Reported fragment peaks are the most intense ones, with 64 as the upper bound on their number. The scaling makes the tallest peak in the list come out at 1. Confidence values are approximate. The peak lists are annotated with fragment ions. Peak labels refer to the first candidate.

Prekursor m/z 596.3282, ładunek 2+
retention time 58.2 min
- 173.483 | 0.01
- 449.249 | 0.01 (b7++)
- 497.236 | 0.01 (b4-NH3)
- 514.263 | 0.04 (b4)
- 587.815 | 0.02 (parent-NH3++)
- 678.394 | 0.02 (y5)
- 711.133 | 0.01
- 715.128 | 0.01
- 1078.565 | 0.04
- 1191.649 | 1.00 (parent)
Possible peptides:
1. RLEDVQRYL - 90%
Monoisotopic mass: 1190.6408 Da | Mass error: +0.9 ppm | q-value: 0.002 | From protein: Guanine nucleotide-binding protein subunit alpha-12 (GNA12, Q03113) | Observed mass: 1190.642 Da

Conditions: Derived from Homo sapiens. The sample: run type: fraction series; strain: SK-N-MC expressing HLA-A*02:01; material: cells; health: Ewing sarcoma; treatment: untreated; extract: HLA class I peptides (bb7.2 immunoprecipitation); fraction: 1. The peptides under study were measured in the absence of a protease digestion step. Acquisition was done on Orbitrap Fusion.